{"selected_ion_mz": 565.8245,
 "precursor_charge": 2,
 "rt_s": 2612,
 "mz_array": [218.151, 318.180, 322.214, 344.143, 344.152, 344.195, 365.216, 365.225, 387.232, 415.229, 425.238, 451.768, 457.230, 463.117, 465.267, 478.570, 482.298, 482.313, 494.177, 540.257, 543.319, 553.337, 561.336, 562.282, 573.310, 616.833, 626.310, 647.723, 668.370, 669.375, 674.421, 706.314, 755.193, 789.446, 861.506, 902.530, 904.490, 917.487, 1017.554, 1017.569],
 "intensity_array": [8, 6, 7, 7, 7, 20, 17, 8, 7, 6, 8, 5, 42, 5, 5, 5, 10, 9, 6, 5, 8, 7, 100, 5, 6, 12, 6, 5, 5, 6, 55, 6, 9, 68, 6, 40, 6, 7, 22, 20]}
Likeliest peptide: LDIDIPVFAK
How sure: 99%
Alternatives: -
Elemental formula: C54H87N11O15; Calculated monoisotopic mass: 1129.6383 Da; Mass error: -3.4 ppm; Share of listed intensity explained: 68%; Protein: Probable glycine dehydrogenase (decarboxylating) subunit 1 (gcvPA, B8H4V4); Location: 431-440; Observed mass: 1129.634 Da; Specificity: one end was not made by the enzyme; Order not fixed by the main ion series: P6-V7, A9-K10
Ion assignments:
* 561.336 = y5
* 789.446 = y7
* 674.421 = y6
* 457.230 = b4
* 902.530 = y8
* 344.195 = int PVF
* 1017.569 = y9
* 365.216 = y3
* 425.238 = int DIPV
* 218.151 = y2
* 344.143 = int DID
* 415.229 = int PVFA
* 318.180 = int VFA
* 451.768 = y8++

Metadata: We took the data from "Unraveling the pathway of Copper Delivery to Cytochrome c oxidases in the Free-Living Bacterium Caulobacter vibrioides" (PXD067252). Source species: Caulobacter vibrioides NA1000. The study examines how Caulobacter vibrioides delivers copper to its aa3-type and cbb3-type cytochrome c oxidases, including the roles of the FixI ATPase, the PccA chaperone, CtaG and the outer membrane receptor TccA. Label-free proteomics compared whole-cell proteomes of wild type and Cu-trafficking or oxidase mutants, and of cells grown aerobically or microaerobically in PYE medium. The sample: strain: NA1000; material: whole cells. The protease used was trypsin. Spectra from timsTOF Pro.